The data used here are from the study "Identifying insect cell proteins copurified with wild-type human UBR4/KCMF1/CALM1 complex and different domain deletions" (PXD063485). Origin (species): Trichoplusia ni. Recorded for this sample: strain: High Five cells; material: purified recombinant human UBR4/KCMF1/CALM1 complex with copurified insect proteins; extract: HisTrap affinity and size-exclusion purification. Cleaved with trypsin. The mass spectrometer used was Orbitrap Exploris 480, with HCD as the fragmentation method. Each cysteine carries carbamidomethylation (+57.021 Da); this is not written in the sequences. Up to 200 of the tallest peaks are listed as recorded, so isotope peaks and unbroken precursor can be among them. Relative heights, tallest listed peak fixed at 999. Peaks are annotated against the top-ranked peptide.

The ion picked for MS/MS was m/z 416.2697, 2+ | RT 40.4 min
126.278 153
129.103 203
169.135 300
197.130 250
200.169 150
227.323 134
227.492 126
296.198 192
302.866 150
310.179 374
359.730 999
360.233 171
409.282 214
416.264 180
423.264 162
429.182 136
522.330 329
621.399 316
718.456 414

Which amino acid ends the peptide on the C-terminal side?
Lysine (K).

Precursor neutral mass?
That works out to 830.525 Da: (m/z − 1.00728) × 2.

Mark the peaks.
| m/z | ion |
|---|---|
| 129.103 | y1-H2O |
| 169.135 | PV-CO internal |
| 197.130 | PV internal |
| 296.198 | PVV internal |
| 310.179 | y2 |
| 359.730 | y6 2+ |
| 360.233 | y6 2+ M+1 |
| 409.282 | b4 |
| 423.264 | y3 |
| 522.330 | y4 |
| 621.399 | y5 |
| 718.456 | y6 |

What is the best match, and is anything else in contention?
LPVVLYK - high